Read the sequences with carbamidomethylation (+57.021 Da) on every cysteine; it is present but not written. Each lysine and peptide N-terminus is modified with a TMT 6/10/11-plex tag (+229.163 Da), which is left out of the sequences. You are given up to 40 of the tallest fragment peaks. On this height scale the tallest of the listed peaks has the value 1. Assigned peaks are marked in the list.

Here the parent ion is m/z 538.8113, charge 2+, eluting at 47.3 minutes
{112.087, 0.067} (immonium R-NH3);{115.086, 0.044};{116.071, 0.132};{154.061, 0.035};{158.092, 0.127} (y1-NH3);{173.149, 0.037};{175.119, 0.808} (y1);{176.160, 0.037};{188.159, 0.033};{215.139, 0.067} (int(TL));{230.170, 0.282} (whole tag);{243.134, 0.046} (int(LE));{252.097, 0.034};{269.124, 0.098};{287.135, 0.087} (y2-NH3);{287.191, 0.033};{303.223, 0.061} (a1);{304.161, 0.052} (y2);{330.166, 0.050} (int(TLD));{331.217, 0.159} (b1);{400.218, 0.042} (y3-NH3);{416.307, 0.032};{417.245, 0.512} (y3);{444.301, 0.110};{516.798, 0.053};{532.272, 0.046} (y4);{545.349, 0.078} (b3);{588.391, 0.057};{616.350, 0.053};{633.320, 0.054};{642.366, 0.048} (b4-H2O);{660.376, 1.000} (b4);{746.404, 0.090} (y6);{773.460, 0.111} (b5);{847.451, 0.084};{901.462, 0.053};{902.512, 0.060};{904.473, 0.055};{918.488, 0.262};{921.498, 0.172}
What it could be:
* TTLDLER [leaning]
Measured neutral mass: 1075.608 Da

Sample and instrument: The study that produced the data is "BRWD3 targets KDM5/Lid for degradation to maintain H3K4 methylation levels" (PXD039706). The biological source of the sample is Drosophila melanogaster. The sample: material: embryos; time: 18-24 h after egg laying; extract: anti-HA immunoprecipitation; mixed conditions: BRWD3-HA IP and Oregon-R control IP, 3 replicates each. Protein cleavage by trypsin. The instrument was Orbitrap Fusion, and the fragmentation method was HCD.